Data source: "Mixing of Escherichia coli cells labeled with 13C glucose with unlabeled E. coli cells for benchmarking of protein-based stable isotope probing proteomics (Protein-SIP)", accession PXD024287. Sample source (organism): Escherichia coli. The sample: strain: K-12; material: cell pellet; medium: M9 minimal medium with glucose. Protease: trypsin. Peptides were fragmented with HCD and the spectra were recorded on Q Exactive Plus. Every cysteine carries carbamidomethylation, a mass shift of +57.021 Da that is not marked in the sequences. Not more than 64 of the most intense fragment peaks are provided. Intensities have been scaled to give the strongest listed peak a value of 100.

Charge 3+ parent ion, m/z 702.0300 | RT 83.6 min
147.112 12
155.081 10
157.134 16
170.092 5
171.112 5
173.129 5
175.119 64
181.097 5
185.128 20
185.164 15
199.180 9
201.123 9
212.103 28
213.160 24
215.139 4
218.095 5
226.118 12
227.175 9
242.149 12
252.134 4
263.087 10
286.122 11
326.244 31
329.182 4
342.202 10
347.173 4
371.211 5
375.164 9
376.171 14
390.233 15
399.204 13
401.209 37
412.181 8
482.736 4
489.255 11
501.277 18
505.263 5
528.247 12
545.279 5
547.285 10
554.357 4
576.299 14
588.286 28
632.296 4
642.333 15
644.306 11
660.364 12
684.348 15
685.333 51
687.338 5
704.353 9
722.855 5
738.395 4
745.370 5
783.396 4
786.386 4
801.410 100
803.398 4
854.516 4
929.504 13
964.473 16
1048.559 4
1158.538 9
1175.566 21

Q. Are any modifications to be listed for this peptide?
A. No, nothing to report.

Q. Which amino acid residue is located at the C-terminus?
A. Lysine, i.e. K.

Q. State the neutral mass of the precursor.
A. Mass (neutral) 2103.068 Da, computed as (m/z − 1.00728) × 3.

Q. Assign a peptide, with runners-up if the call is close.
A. ALLSQFPTAPNYPQADGSVK
Confidence: firm

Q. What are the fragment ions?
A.
y(1): 147.112
a(2): 157.134
b(2): 185.128
int. LSQ: 329.182
int. PNY: 375.164
y(4): 390.233
y(8)^2+: 401.209
int. PQAD: 412.181
y(9)^2+: 482.736
y(5): 505.263
y(6): 576.299
y(11)^2+: 588.286
int. PTAPNY: 644.306
b(6): 660.364
y(7)-NH3: 687.338
y(7): 704.353
y(14)^2+: 722.855
y(8)-H2O: 783.396
y(8): 801.410
b(9): 929.504
y(9): 964.473
y(11)-NH3: 1158.538
y(11): 1175.566

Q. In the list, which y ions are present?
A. y1, y4, y5, y6, y7, y8, y9, y11 and y14.